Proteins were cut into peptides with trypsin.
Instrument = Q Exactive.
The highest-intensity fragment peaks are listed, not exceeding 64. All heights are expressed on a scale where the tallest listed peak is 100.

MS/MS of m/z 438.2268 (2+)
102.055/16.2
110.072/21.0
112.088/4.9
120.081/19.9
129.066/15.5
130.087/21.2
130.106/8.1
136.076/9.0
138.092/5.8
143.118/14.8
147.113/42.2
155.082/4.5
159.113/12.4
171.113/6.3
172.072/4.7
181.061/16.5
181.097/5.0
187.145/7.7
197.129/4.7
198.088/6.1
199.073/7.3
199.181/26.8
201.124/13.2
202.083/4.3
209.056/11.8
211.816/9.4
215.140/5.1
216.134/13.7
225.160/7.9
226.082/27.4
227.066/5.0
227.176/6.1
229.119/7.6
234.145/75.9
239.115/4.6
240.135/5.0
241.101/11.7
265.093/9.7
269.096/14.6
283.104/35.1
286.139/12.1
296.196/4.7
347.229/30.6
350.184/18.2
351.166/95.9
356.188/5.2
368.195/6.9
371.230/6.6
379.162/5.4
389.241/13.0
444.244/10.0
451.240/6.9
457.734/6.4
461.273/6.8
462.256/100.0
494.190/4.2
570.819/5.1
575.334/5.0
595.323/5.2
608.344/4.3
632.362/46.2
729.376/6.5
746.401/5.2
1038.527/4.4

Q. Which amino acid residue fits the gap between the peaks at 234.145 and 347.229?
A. Subtraction gives 113.084, which matches the residue mass of leucine or isoleucine (L/I) (113.084).

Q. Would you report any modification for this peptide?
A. Modifications to report: none.

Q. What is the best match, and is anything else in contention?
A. ENGIDLSK - near certain, 99%

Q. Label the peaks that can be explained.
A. [(147.11, "y1"), (234.15, "y2"), (347.23, "y3"), (462.26, "y4"), (632.36, "y6"), (746.40, "y7"), (130.09, "y1-NH3"), (216.13, "y2-H2O"), (444.24, "y4-H2O"), (729.38, "y7-NH3"), (226.08, "b2-H2O"), (227.07, "b2-NH3"), (283.10, "b3-H2O"), (102.06, "a1"), (143.12, "internal GI-CO"), (171.11, "internal GI"), (172.07, "internal NG"), (201.12, "internal LS"), (229.12, "internal ID"), (286.14, "internal GID")]

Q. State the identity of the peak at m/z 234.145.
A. m/z 234.145, ion y2, the last 2 residues (SK), charge 1+.

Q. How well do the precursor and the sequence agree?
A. The expected m/z is 438.2271, making the error -0.6 ppm.

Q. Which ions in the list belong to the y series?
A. y1, y2, y3, y4, y6 and y7.